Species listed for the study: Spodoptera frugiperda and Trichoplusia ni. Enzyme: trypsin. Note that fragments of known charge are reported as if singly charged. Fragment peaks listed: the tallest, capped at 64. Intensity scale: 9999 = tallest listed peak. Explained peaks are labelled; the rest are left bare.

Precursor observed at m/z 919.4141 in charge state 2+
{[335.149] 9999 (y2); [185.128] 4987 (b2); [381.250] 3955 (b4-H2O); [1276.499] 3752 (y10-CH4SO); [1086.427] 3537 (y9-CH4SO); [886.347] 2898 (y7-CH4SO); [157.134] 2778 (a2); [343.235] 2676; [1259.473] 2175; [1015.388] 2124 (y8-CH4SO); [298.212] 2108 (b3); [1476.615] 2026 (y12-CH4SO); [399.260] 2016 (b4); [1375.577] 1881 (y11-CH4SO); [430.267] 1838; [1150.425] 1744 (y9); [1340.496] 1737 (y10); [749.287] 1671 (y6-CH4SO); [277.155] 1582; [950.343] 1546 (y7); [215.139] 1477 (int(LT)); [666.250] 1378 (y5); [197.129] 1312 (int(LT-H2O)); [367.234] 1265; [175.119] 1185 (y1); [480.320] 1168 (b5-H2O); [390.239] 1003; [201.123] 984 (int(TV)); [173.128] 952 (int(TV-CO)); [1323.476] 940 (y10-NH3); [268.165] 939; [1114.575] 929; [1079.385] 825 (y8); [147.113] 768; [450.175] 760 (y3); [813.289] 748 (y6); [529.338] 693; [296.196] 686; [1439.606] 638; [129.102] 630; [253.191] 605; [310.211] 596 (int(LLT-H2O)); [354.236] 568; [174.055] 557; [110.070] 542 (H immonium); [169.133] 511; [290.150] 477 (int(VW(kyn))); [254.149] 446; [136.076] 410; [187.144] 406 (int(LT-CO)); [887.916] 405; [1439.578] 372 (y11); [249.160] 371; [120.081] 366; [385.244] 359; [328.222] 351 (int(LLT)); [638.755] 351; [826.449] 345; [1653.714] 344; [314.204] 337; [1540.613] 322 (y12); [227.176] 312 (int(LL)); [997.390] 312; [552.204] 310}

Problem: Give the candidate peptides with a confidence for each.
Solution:
1. ALLTVW(kyn)AEHM(ox)SEDC(cam)R | high, 90%

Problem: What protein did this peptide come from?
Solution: Ribosomal protein L3 (LOC118273128, Q8WQI9, Spodoptera frugiperda), residues 101 to 115; the same sequence is also encoded elsewhere (other genes: 1).

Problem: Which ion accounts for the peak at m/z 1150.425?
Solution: That's y9 at m/z 1150.425, in other words the last 9 residues (AEHMSEDCR), charge 1+.